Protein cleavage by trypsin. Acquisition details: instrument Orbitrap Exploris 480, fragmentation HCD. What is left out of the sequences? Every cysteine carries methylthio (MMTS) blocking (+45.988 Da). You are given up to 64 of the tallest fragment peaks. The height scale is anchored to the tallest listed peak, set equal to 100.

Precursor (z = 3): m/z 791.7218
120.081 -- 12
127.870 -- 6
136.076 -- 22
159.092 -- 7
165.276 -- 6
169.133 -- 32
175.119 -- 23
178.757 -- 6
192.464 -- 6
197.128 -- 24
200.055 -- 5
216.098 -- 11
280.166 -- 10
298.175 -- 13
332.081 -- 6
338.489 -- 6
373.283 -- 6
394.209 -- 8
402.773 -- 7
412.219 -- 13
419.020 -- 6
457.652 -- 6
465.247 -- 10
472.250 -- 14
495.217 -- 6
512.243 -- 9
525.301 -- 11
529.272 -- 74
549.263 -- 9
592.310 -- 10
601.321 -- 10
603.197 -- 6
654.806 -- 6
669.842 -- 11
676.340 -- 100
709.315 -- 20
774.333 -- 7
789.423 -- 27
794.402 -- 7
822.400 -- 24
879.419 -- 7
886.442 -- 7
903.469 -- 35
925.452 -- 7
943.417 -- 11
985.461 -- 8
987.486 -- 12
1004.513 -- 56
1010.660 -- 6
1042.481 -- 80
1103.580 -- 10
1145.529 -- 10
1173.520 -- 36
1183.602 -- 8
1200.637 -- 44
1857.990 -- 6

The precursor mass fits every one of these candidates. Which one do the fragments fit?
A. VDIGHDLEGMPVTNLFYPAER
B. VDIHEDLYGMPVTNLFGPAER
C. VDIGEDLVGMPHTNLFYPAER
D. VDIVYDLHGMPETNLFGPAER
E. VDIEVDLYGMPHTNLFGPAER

(B)

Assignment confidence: 0.99
Identified fragments: 120.081 [imm. F], 136.076 [imm. Y], 169.133 [internal-PV-CO], 175.119 [y1], 197.128 [internal-PV], 216.098 [internal-TN], 280.166 [internal-PVT-H2O], 298.175 [internal-PVT], 412.219 [internal-PVTN], 465.247 [b4], 472.250 [y4], 495.217 [internal-DIHE], 512.243 [y5-NH3], 525.301 [internal-PVTNL], 529.272 [y5], 592.310 [y11-NH3++], 676.340 [y6], 709.315 [b6], 789.423 [y7], 794.402 [a7], 822.400 [b7], 886.442 [y8-NH3], 903.469 [y8], 985.461 [b8], 987.486 [y9-NH3], 1004.513 [y9], 1042.481 [b9], 1103.580 [y10], 1145.529 [a10], 1173.520 [b10], 1183.602 [y11-NH3], 1200.637 [y11]